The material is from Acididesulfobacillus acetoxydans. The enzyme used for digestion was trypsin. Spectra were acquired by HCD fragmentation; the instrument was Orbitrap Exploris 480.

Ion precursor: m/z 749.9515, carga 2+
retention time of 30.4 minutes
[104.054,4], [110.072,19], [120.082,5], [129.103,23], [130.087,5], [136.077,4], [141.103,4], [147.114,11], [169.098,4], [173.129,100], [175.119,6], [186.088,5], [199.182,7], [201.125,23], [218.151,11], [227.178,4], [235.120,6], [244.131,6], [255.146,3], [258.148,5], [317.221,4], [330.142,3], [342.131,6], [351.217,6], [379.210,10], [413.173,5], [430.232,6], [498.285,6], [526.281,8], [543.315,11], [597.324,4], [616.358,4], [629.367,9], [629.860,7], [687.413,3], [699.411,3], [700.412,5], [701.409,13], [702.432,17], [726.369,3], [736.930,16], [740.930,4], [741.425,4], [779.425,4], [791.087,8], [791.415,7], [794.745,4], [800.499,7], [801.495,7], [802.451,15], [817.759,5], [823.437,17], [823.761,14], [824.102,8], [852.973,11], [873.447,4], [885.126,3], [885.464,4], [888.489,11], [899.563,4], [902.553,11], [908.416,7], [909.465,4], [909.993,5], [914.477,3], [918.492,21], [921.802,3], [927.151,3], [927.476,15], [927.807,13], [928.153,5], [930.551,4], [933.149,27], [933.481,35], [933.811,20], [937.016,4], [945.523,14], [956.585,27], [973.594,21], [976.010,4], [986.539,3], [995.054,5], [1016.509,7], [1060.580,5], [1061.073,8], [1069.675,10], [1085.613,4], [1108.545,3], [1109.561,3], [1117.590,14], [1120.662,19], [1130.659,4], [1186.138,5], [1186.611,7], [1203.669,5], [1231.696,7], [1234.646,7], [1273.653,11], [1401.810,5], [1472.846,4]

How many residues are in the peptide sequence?
14 amino acid residues.

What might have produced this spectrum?
VSDKIGVIENLLAK [0.99]

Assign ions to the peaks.
y1 +K 147.114
y2 +A 218.151
y6 687.413
y7 +I 800.499
y8 +V 899.563
y9 +G 956.585
y10 +I 1069.675
y13^2 +SDK 700.412
b4 430.232
b5 +I 543.315
b7 +GV 699.411
y1-H2O 129.103
y1-NH3 130.087
y2-NH3 201.125
b2-H2O 169.098
b5-NH3 526.281
prec-H2O^2 740.930
prec-NH3^2 741.425
Probably co-isolated: LGAHFATVPFAVLR (2+), giving y1 175.119, b4 379.210, y6 702.432, y8 902.553, y9 973.594, y10 1120.662